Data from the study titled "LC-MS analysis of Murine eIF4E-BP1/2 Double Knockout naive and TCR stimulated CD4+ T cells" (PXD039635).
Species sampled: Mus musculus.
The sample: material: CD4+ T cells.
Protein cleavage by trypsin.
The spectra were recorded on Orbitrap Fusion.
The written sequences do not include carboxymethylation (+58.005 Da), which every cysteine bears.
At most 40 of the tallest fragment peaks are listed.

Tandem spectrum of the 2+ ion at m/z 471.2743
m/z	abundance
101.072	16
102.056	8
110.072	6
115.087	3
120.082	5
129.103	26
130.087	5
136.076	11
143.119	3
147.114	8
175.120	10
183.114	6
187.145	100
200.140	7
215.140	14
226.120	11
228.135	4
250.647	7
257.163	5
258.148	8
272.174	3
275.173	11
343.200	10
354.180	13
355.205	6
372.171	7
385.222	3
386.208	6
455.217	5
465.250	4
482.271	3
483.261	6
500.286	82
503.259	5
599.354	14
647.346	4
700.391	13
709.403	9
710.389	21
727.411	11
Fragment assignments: 147.114 (y1) | 275.173 (y2) | 500.286 (y4) | 250.647 (y4^2) | 599.354 (y5) | 727.411 (y6) | 215.140 (b2) | 343.200 (b3) | 129.103 (y1-H2O) | 130.087 (y1-NH3) | 257.163 (y2-H2O) | 258.148 (y2-NH3) | 385.222 (y3-H2O) | 386.208 (y3-NH3) | 483.261 (y4-NH3) | 710.389 (y6-NH3) | 187.145 (a2) | 200.140 (int QV-CO) | 226.120 (int PQ) | 228.135 (int QV) | 354.180 (int PQQ) | 101.072 (imm(Q))
Match: TIQVPQQK
Probability correct: 99%
PTMs: none
Mass error: -0.1 ppm
Explained intensity: 78%
Bond coverage: 5 of 7
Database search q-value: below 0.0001
Protein match: Polymerase delta-interacting protein 3 (Poldip3, Q8BG81)
Taxon: Mus musculus
Residues the ladder does not order: T1-I2, P5-Q6